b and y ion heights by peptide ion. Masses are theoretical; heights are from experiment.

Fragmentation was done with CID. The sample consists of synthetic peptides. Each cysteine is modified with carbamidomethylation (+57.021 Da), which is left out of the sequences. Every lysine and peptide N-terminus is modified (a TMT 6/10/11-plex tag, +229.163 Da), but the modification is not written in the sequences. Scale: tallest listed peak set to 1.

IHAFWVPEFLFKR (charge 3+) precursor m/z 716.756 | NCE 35
#1 240.660(0.030) = b_2++
#2 276.179(0.020) = b_3++
#3 343.254(0.830) = b_1+
#4 349.713(0.050) = b_4++
#5 396.768(0.030) = y_4++
#6 442.753(0.180) = b_5++
#7 470.303(0.520) = y_5++
#8 480.313(0.230) = b_2+
#9 492.287(0.080) = b_6++
#10 532.377(0.030) = y_2+
#11 534.824(0.020) = y_6++
#12 540.813(0.020) = b_7++
#13 551.350(0.260) = b_3+
#14 583.350(0.830) = y_7++
#15 605.335(0.040) = b_8++
#16 632.884(0.210) = y_8++
#17 678.869(0.050) = b_9++
#18 679.445(0.100) = y_3+
#19 698.419(0.620) = b_4+
#20 725.924(0.140) = y_9++
#21 735.411(0.010) = b_10++
#22 792.529(0.060) = y_4+
#23 799.458(0.520) = y_10++
#24 834.977(0.580) = y_11++
#25 884.498(0.220) = b_5+
#26 903.506(1.000) = y_12++
#27 939.598(0.110) = y_5+
#28 983.566(0.360) = b_6+
#29 987.574(0.220) = b_12++
#30 1068.640(0.040) = y_6+
#31 1165.693(0.760) = y_7+
#32 1209.662(0.080) = b_8+
#33 1264.761(0.090) = y_8+
#34 1450.841(0.060) = y_9+
#35 1597.909(0.060) = y_10+
#36 1668.946(0.020) = y_11+

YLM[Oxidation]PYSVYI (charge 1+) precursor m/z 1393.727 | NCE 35
#1 393.234(0.030) = b_1+
#2 506.318(0.180) = b_2+
#3 653.353(0.410) = b_3+
#4 741.382(0.090) = y_6+
#5 750.406(0.010) = b_4+
#6 888.417(0.030) = y_7+
#7 913.469(0.200) = b_5+
#8 1000.501(0.360) = b_6+
#9 1001.501(0.040) = y_8+
#10 1099.570(1.000) = b_7+
#11 1262.633(0.800) = b_8+

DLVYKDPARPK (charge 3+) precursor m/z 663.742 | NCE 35
#1 345.197(0.050) = b_1+
#2 376.276(0.020) = y_1+
#3 399.263(1.000) = y_5++
#4 458.281(0.020) = b_2+
#5 473.328(0.100) = y_2+
#6 557.350(0.020) = b_3+
#7 596.853(0.310) = b_6++
#8 635.406(0.020) = y_7++
#9 645.379(0.010) = b_7++
#10 716.937(0.020) = y_8++
#11 758.948(0.020) = b_9++
#12 766.472(0.030) = y_9++
#13 797.519(0.130) = y_5+
#14 823.014(0.040) = y_10++
#15 1192.698(0.290) = b_6+

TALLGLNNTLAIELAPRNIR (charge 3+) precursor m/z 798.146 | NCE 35
#1 288.203(0.031) = y_2+
#2 328.204(0.077) = y_5++
#3 331.218(0.169) = b_1+
#4 363.722(0.031) = y_6++
#5 402.246(0.400) = y_3+
#6 420.264(0.292) = y_7++
#7 484.785(0.046) = y_8++
#8 515.339(0.677) = b_3+
#9 541.327(0.138) = y_9++
#10 558.347(0.015) = y_4+
#11 576.846(0.123) = y_10++
#12 628.423(0.600) = b_4+
#13 633.388(0.123) = y_11++
#14 655.400(0.169) = y_5+
#15 683.912(0.169) = y_12++
#16 685.445(0.646) = b_5+
#17 726.437(0.185) = y_6+
#18 740.933(0.123) = y_13++
#19 839.521(0.154) = y_7+
#20 854.497(0.200) = y_15++
#21 883.008(0.723) = y_16++
#22 912.572(0.231) = b_7+
#23 939.550(1.000) = y_17++
#24 968.564(0.138) = y_8+
#25 996.096(0.754) = b_17++
#26 1026.615(0.108) = b_8+
#27 1031.610(0.969) = y_19++
#28 1053.118(0.169) = b_18++
#29 1081.648(0.338) = y_9+
#30 1109.660(0.954) = b_19++
#31 1127.662(0.108) = b_9+
#32 1152.685(0.092) = y_10+
#33 1240.746(0.092) = b_10+
#34 1265.769(0.031) = y_11+
#35 1311.783(0.138) = b_11+
#36 1366.817(0.015) = y_12+
#37 1424.867(0.062) = b_12+
#38 1553.910(0.108) = b_13+
#39 1666.994(0.015) = b_14+
#40 1738.031(0.031) = b_15+

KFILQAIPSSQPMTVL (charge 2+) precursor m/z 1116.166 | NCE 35
#1 560.311(0.100) = y_5+
#2 587.428(0.020) = b_1+
#3 685.452(0.010) = b_8++
#4 728.968(0.050) = b_9++
#5 734.497(0.020) = b_2+
#6 772.484(0.020) = b_10++
#7 836.514(0.140) = b_11++
#8 847.581(0.050) = b_3+
#9 885.040(0.010) = b_12++
#10 950.560(0.060) = b_13++
#11 959.487(0.340) = y_9+
#12 960.665(0.180) = b_4+
#13 1001.084(0.180) = b_14++
#14 1050.618(0.140) = b_15++
#15 1072.571(0.040) = y_10+
#16 1088.723(0.080) = b_5+
#17 1159.760(0.230) = b_6+
#18 1271.666(0.080) = y_12+
#19 1272.844(1.000) = b_7+
#20 1456.929(0.030) = b_9+
#21 1543.961(0.030) = b_10+
#22 1672.020(0.190) = b_11+

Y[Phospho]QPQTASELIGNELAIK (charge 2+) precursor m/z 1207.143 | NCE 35
#1 376.276(0.320) = y_1+
#2 473.200(0.170) = b_1+
#3 489.360(0.230) = y_2+
#4 560.397(0.250) = y_3+
#5 600.382(0.030) = y_9++
#6 601.258(0.430) = b_2+
#7 673.481(0.230) = y_4+
#8 698.311(0.040) = b_3+
#9 743.938(0.010) = y_12++
#10 802.524(0.130) = y_5+
#11 826.370(0.260) = b_4+
#12 858.491(0.020) = y_14++
#13 907.017(0.020) = y_15++
#14 916.567(0.140) = y_6+
#15 927.417(0.080) = b_5+
#16 971.046(0.020) = y_16++
#17 973.588(1.000) = y_7+
#18 998.455(0.130) = b_6+
#19 1085.487(0.070) = b_7+
#20 1086.672(0.380) = y_8+
#21 1199.756(0.030) = y_9+
#22 1214.529(0.110) = b_8+
#23 1327.613(0.330) = b_9+
#24 1328.799(0.280) = y_10+
#25 1415.831(0.370) = y_11+
#26 1440.697(0.590) = b_10+
#27 1486.868(0.190) = y_12+
#28 1497.719(0.090) = b_11+
#29 1587.916(0.200) = y_13+
#30 1611.762(0.100) = b_12+
#31 1715.974(0.020) = y_14+
#32 1740.804(0.120) = b_13+
#33 1813.027(0.410) = y_15+
#34 1853.888(0.130) = b_14+
#35 1924.926(0.180) = b_15+
#36 1941.085(0.070) = y_16+

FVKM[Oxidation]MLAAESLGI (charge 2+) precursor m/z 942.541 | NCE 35
#1 377.239(0.040) = b_1+
#2 476.307(0.020) = b_2+
#3 589.319(0.010) = y_6+
#4 612.866(0.160) = b_6++
#5 648.385(0.180) = b_7++
#6 660.356(0.020) = y_7+
#7 683.903(0.220) = b_8++
#8 704.891(0.120) = y_11++
#9 748.424(0.640) = b_9++
#10 754.425(0.090) = y_12++
#11 773.440(0.060) = y_8+
#12 791.940(0.670) = b_10++
#13 833.565(0.080) = b_3+
#14 848.483(0.300) = b_11++
#15 876.993(1.000) = b_12++
#16 904.481(0.040) = y_9+
#17 980.600(0.020) = b_4+
#18 1111.641(0.050) = b_5+
#19 1224.725(0.070) = b_6+
#20 1295.762(0.080) = b_7+
#21 1366.799(0.040) = b_8+
#22 1408.774(0.030) = y_11+
#23 1495.842(0.030) = b_9+
#24 1507.843(0.020) = y_12+